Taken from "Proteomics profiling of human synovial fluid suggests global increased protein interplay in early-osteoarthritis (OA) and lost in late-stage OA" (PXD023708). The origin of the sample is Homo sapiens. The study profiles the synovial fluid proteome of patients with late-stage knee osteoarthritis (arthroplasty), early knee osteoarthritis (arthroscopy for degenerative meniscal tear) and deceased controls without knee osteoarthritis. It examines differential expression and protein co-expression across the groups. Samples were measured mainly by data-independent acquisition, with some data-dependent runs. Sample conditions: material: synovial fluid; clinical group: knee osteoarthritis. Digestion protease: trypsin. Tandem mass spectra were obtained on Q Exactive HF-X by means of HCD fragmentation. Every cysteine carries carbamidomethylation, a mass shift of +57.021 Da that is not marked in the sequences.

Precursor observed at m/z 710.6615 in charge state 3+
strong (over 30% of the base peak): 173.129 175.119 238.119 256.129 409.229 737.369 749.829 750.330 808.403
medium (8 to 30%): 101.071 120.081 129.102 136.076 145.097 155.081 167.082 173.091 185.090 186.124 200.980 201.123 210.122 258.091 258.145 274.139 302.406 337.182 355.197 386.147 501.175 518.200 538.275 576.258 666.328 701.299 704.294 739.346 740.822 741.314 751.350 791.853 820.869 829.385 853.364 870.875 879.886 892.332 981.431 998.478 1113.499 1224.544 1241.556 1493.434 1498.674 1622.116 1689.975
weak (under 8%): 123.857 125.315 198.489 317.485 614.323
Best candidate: ATTVTGTPCQDW[Trp->Kynurenin]AAQEPHR [good]
Modifications: oxidation to kynurenine on W12; Elemental formula: C88H136N28O32S; Matched intensity: 69%; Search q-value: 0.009; Species: Homo sapiens
Annotated peaks: y1 175.119 | y3 409.229 | y4 538.275 | y5 666.328 | y6 737.369 | y7 808.403 | y8 998.478 | y9 1113.499 | y10 1241.556 | y11++ 701.299 | y12++ 749.829 | b2 173.091 | b3 274.139 | y10-NH3 1224.544 | y12-H2O++ 740.822 | y12-NH3++ 741.314 | y15-NH3++ 870.875 | b2-H2O 155.081 | b3-H2O 256.129 | b4-H2O 355.197 | a2 145.097 | int. TV-CO 173.129 | int. TV 201.123 | int. PC 258.091 | int. VTG 258.145 | int. PCQ 386.147 | int. PCQD 501.175 | imm Q 101.071 | y12++ isotope 750.330